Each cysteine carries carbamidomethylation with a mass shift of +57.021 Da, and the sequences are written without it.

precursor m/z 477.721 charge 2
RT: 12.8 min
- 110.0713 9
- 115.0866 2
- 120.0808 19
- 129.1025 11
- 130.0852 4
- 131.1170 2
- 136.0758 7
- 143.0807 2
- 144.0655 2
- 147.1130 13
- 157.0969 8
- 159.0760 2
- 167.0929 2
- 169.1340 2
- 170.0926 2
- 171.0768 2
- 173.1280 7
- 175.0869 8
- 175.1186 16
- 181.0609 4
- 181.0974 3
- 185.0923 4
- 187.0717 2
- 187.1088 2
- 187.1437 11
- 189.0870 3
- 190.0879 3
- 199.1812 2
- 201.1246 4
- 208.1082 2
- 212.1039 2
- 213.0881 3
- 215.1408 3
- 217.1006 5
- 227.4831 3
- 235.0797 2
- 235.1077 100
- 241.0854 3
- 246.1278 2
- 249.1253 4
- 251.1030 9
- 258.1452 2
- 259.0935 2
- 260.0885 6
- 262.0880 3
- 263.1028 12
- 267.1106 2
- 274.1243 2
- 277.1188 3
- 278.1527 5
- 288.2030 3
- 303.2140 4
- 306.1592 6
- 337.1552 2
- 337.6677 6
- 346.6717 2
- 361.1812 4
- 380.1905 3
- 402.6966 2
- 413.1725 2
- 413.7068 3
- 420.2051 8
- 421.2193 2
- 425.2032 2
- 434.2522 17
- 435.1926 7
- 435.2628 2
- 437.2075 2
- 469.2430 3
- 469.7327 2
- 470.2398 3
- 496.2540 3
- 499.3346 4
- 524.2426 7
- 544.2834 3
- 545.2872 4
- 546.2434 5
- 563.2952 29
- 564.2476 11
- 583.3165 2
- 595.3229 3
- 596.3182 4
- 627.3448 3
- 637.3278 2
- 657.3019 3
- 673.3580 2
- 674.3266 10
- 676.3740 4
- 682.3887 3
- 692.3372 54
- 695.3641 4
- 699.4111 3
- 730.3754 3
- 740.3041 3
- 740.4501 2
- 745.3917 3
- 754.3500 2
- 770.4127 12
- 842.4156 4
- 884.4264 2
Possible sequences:
#1 DFEEMRK - 0.90
Mods: none
Monoisotopic mass: 953.4277 Da
Bonds covered: 6 of 6
Observed mass: 953.427 Da
Fragment assignments:
* 235.11 = a2
* 692.34 = y5
* 563.30 = y4
* 120.08 = F immonium
* 434.25 = y3
* 147.11 = y1
* 263.10 = b2
* 129.10 = y1-H2O
* 674.33 = y5-H2O
* 420.21 = y6++
* 337.67 = y5-H2O++
* 545.29 = y4-H2O
* 303.21 = y2
* 130.09 = y1-NH3
* 277.12 = internal FE
* 346.67 = y5++
* 259.09 = internal EE

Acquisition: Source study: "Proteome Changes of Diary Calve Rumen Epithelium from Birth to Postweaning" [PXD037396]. Sample: Bos taurus. Experimental condition: strain: Holstein; material: rumen epithelium. Digestion protease: trypsin. Acquisition: HCD on Q Exactive HF.